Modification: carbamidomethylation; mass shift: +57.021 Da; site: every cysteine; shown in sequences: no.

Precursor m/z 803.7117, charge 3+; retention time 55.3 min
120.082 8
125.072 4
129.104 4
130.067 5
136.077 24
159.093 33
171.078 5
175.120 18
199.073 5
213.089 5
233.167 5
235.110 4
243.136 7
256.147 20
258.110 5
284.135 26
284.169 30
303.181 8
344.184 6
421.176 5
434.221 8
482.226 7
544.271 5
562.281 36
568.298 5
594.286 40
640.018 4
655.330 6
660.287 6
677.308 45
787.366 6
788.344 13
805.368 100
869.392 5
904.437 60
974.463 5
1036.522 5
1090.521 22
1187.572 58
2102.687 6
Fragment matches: y1 175.120, y2 303.181, y3 434.221, y4 562.281, y5 677.308, y6 805.368, y7 904.437, y8 1090.521, y9 1187.572, y9^2+ 594.286, b3 344.184, y4-18 544.271, y5-17 660.287, y6-17 788.344, b2-18 213.089, b5-18 568.298, b6-18 655.330, int YA 235.110, int LE 243.136, int AAD 258.110, int YAAD 421.176, imm(Y) 136.077, imm(W) 159.093
Leading candidate: [Acetyl]-TSLLESEYAADPWVQDQMQR 0.99
PTMs: acetylation on the N-terminus
Molecular formula: C104H157N27O37S
Monoisotopic mass: 2408.0954 Da
Mass error: +7.4 ppm
Backbone bonds with an ion: 10 of 19
Precursor neutral mass: 2408.113 Da
Order not shown by the fragments: T1-L3, L4-D11

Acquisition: The sample is from Homo sapiens. The data were collected using HCD fragmentation.